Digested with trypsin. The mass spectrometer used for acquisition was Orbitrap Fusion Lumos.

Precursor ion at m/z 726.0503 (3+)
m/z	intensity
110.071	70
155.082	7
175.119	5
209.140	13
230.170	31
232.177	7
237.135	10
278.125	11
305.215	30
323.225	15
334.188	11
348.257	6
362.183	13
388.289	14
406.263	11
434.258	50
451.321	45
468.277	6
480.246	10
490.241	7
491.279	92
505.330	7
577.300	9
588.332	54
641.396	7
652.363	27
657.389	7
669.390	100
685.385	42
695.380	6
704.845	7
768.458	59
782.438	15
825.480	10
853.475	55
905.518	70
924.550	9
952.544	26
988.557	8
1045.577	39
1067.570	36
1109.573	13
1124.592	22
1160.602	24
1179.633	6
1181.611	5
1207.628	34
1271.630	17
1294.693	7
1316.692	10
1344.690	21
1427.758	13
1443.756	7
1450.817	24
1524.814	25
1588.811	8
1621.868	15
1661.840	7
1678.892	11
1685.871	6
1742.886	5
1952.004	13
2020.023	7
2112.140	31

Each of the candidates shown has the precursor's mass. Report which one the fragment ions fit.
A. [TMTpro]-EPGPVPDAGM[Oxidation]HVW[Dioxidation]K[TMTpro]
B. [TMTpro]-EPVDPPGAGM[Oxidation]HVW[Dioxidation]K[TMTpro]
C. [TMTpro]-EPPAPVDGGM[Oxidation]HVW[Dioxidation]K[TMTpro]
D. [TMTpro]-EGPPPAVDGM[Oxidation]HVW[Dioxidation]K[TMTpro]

[TMTpro]-EGPPPAVDGM[Oxidation]HVW[Dioxidation]K[TMTpro], labeled D. Looking at matched b and y ions, we get 14 for A, 11 for B, 11 for C and 19 for D.

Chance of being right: 90%
Annotation: 669.39 y2; 491.28 b2; 905.52 y4; 110.07 imm(H); 768.46 y3; 853.48 b6; 588.33 b3; 434.26 b1; 451.32 y1; 685.39 b4; 1045.58 y6-CH4SO; 1067.57 b8; 1207.63 b10-CH4SO; 305.22 intact tag; 652.36 y2-NH3; 952.54 b7; 1524.81 y11-CH4SO; 1160.60 y7-CH4SO; 1124.59 b9; 1344.69 b11-CH4SO; 1271.63 b10; 1621.87 y12-CH4SO; 782.44 b5; 1109.57 y6; 1427.76 y10-CH4SO; 209.14 int HV-CO; 1678.89 y13-CH4SO; 406.26 a1; 237.14 int HV; 825.48 a6; 480.25 int PPAVD; 577.30 int PPPAVD; 924.55 a7; 988.56 y5-CH4SO; 1588.81 y11; 155.08 int GP; 704.85 b11++; 657.39 a4; 1443.76 b12-CH4SO; 1685.87 y12; 1742.89 y13